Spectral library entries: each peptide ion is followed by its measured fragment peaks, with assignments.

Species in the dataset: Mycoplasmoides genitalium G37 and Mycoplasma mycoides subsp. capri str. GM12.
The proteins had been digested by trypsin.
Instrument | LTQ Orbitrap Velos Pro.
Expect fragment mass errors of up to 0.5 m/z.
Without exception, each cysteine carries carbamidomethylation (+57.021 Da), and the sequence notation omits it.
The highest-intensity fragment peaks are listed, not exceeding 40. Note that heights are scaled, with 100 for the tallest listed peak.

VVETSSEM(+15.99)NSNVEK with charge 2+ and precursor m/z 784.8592
489.33 / 3 = y4+;
498.37 / 3 = b5-H2O+;
523.41 / 6;
524.42 / 4;
541.40 / 100;
542.39 / 29;
576.35 / 4 = y5+;
621.60 / 4 = y11++;
639.46 / 3;
656.48 / 3;
668.15 / 4;
676.82 / 4;
677.58 / 6;
685.95 / 13 = y12++;
690.40 / 6 = y6+;
732.21 / 2;
744.08 / 4;
749.61 / 3;
752.81 / 2;
753.66 / 3;
766.64 / 16;
767.52 / 38;
837.60 / 6 = y7+;
838.54 / 3 = y7+ 13C;
966.50 / 8 = y8+;
1035.61 / 3 = y9-H2O+;
1053.58 / 13 = y9+;
1054.56 / 8 = y9+ 13C;
1080.57 / 3 = b10+;
1140.71 / 11 = y10+;
1141.72 / 6 = y10+ 13C;
1194.75 / 3 = b11+;
1224.74 / 3 = y11-NH3+;
1241.64 / 9 = y11+;
1242.71 / 6 = y11+ 13C;
1293.78 / 13 = b12+;
1370.78 / 7 = y12+;
1371.80 / 4 = y12+ 13C;
1422.93 / 5 = b13+;
1423.86 / 4 = b13+ 13C
Chance of being right: 0.99